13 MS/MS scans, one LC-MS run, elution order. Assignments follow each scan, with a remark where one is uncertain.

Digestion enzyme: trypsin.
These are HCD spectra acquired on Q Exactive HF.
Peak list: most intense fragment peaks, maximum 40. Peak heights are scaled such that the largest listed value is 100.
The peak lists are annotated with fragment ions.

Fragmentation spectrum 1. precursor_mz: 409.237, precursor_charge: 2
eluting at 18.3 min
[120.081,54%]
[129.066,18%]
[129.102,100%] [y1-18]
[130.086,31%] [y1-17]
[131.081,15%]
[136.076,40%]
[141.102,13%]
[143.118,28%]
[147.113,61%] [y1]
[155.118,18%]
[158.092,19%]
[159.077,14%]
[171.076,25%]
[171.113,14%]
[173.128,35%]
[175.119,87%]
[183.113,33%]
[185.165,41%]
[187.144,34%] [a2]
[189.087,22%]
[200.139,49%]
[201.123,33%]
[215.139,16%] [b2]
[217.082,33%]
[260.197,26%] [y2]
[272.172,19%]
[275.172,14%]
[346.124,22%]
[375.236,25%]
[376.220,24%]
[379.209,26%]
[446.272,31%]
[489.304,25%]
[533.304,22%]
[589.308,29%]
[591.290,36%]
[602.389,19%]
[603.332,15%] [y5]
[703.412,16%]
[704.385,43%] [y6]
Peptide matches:
#1 ITDEVIK (prob. 50%)

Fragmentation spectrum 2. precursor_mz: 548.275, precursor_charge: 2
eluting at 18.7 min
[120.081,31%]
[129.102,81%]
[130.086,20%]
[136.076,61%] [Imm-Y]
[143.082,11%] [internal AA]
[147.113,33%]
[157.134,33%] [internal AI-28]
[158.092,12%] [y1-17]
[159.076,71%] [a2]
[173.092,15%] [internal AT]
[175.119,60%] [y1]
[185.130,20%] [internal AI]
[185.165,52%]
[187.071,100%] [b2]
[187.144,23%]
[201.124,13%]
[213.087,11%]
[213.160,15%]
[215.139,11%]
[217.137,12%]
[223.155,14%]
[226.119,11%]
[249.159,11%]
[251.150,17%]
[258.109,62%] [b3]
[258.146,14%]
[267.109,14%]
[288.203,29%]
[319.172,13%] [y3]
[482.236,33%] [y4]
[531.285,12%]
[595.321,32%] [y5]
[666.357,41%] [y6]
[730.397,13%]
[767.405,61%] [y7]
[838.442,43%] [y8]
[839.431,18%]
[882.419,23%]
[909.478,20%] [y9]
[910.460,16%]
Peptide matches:
#1 DAAATAIYGSR (prob. 99%)
Theoretical neutral mass: 1094.5356 Da | Bonds covered: 8 of 10 | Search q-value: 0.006

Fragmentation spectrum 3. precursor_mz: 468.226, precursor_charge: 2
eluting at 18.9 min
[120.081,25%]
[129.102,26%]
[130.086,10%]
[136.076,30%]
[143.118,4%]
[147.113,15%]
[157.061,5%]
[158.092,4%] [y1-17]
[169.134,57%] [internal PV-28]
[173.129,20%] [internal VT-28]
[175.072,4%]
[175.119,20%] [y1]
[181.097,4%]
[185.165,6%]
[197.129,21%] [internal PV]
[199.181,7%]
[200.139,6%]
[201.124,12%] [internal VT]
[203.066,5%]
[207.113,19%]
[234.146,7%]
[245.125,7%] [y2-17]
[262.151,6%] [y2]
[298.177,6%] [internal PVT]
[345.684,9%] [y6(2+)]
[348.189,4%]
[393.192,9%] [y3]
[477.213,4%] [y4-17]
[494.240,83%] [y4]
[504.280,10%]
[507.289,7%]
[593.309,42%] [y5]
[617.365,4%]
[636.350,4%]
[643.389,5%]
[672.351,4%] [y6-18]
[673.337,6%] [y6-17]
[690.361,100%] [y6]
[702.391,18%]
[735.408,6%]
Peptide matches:
#1 GGMPVTMSR (prob. 99%)
Theoretical neutral mass: 934.4365 Da | Bonds covered: 6 of 8 | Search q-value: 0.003

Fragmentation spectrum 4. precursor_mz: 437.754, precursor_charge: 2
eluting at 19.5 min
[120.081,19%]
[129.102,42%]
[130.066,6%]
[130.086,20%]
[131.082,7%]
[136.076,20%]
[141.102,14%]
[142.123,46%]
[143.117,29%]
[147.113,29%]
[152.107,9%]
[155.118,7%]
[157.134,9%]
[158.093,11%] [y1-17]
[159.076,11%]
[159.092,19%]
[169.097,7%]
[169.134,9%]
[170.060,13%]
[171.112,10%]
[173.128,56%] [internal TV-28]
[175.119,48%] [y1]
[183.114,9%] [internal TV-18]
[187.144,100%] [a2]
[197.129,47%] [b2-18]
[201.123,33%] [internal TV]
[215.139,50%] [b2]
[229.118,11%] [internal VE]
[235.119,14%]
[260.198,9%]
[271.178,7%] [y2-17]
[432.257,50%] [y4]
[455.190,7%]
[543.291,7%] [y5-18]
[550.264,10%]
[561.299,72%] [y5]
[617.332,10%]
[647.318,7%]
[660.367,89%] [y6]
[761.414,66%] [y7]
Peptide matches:
#1 ITVEGSLR (prob. 95%)
Theoretical neutral mass: 873.4920 Da | Bonds covered: 5 of 7 | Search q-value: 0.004

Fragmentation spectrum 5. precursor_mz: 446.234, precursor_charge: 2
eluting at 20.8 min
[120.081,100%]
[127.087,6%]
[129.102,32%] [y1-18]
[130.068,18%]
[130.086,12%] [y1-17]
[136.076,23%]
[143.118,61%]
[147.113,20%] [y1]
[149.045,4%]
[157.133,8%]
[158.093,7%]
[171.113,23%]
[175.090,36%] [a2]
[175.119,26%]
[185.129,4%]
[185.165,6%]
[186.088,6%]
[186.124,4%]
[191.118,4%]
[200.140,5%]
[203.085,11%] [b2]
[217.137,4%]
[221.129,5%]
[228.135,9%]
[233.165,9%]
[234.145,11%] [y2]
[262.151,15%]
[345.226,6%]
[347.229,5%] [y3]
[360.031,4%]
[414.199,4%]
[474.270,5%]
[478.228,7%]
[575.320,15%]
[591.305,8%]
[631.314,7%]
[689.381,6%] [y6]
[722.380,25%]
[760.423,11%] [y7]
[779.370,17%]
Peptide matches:
#1 MANLDLSK (prob. 90%)
Theoretical neutral mass: 890.4532 Da | Bonds covered: 5 of 7 | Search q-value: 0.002

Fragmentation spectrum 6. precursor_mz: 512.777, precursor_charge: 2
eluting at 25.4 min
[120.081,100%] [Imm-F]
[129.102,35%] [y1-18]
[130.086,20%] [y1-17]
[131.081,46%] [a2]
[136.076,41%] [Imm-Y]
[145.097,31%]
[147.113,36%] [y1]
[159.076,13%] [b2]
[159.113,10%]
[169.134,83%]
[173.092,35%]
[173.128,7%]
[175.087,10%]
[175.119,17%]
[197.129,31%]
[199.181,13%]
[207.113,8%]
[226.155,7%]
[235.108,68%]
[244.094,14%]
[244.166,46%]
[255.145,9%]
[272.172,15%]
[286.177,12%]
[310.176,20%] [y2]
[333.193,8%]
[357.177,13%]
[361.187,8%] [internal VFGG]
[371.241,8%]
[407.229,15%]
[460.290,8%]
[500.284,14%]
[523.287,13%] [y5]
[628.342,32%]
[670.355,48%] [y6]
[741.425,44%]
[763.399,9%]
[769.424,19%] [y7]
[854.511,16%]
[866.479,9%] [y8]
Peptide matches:
#1 SAPVFGGVYK (prob. 98%)
Theoretical neutral mass: 1023.5389 Da | Bonds covered: 6 of 9 | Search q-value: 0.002

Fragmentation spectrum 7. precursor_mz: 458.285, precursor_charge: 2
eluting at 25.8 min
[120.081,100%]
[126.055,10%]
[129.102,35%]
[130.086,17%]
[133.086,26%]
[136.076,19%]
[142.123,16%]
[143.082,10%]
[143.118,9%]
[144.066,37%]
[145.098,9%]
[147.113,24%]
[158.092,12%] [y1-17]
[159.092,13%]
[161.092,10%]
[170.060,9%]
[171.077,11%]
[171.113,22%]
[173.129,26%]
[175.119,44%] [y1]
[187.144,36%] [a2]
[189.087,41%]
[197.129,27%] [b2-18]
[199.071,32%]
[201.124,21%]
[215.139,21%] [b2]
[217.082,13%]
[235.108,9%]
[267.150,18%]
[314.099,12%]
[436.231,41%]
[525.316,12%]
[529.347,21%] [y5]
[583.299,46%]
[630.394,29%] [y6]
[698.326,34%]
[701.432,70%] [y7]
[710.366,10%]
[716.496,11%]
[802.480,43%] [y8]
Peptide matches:
#1 ITATGLLAR (prob. 95%)
Theoretical neutral mass: 914.5549 Da | Bonds covered: 5 of 8 | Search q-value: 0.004

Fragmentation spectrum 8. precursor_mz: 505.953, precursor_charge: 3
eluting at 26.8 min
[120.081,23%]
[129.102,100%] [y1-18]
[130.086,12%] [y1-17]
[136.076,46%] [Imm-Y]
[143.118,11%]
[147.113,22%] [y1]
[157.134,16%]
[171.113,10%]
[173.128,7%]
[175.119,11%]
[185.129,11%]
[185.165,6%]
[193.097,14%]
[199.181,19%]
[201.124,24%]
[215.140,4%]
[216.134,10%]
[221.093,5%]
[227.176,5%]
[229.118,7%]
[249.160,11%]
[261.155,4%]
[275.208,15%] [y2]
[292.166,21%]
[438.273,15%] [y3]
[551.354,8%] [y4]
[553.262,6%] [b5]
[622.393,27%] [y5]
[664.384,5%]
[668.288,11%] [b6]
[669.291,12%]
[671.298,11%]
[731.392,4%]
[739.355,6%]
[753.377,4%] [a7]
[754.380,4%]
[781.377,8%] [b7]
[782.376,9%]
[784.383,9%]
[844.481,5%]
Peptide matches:
#1 [Gln->pyro-Glu]-QPSKEDIIAIYKK (prob. 98%)
Theoretical neutral mass: 1514.8344 Da | Bonds covered: 8 of 12 | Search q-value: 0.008

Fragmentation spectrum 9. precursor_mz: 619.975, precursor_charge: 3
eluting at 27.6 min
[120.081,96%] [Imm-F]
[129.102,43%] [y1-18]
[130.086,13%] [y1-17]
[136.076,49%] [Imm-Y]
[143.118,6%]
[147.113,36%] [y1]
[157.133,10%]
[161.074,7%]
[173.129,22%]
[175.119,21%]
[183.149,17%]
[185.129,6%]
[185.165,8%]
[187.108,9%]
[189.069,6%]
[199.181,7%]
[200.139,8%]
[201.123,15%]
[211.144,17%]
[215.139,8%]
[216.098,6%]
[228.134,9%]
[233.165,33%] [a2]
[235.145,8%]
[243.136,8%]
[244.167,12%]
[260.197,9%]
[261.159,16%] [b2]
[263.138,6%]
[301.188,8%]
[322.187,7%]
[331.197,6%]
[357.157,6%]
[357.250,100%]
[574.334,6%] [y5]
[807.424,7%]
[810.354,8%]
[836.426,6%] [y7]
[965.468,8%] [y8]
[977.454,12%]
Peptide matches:
#1 FLNNQYIEFDGKQNK (prob. 85%)
Theoretical neutral mass: 1856.9057 Da | Bonds covered: 5 of 14 | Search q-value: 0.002

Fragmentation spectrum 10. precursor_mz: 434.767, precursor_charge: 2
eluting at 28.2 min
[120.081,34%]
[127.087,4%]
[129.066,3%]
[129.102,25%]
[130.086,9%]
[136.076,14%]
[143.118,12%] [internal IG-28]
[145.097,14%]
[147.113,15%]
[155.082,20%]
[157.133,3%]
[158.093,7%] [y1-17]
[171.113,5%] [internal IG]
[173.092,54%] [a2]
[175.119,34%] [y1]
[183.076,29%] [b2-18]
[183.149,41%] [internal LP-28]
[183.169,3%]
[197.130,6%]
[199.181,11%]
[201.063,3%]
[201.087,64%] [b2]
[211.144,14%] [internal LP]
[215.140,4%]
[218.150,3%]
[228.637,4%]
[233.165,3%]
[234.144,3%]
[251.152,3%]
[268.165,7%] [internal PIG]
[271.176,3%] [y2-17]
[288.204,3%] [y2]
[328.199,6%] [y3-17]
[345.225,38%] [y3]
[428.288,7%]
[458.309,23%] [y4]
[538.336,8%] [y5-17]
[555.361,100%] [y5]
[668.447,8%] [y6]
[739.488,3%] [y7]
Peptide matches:
#1 EALPIGLR (prob. 99%)
Theoretical neutral mass: 867.5178 Da | Bonds covered: 7 of 7 | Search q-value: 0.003

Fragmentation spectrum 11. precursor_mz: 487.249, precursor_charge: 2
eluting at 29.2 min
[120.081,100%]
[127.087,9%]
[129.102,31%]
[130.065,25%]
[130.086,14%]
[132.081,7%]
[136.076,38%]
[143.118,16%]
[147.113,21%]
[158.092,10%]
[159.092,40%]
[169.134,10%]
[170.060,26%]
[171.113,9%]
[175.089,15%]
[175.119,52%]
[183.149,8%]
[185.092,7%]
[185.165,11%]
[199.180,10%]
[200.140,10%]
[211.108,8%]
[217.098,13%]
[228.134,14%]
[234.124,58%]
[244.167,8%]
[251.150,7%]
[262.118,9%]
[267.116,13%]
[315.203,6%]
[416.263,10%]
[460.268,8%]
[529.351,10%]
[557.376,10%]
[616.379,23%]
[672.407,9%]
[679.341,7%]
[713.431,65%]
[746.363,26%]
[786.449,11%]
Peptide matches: no confident match

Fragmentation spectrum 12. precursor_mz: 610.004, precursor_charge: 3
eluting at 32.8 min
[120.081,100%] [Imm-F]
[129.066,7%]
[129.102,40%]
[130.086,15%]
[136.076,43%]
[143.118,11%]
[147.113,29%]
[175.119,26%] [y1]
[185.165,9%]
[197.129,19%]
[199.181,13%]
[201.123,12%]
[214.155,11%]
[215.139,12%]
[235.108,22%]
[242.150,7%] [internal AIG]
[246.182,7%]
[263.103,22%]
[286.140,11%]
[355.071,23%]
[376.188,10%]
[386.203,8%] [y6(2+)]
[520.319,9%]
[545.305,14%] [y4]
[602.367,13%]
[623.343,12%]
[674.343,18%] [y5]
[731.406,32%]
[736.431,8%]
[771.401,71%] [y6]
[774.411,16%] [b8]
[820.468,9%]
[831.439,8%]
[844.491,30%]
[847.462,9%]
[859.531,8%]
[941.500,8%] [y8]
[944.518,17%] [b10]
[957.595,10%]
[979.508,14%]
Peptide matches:
#1 FGGKLEAAIGIPEEQLR (prob. 90%)
Theoretical neutral mass: 1826.9890 Da | Bonds covered: 7 of 16 | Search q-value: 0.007

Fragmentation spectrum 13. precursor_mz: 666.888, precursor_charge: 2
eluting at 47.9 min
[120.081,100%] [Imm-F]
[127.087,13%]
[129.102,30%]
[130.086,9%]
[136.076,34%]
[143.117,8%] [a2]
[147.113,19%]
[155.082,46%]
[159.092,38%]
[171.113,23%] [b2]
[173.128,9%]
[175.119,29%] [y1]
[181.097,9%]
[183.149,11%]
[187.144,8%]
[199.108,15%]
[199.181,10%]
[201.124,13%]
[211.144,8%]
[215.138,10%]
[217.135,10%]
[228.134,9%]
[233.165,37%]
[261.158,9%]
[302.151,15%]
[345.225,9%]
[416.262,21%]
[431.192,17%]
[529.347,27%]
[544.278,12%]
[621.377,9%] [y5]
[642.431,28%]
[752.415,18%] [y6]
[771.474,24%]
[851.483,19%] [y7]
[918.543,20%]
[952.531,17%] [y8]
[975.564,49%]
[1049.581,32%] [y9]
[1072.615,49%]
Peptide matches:
#1 LGIPTVMSFLVR (prob. 95%)
Theoretical neutral mass: 1331.7635 Da | Bonds covered: 7 of 11 | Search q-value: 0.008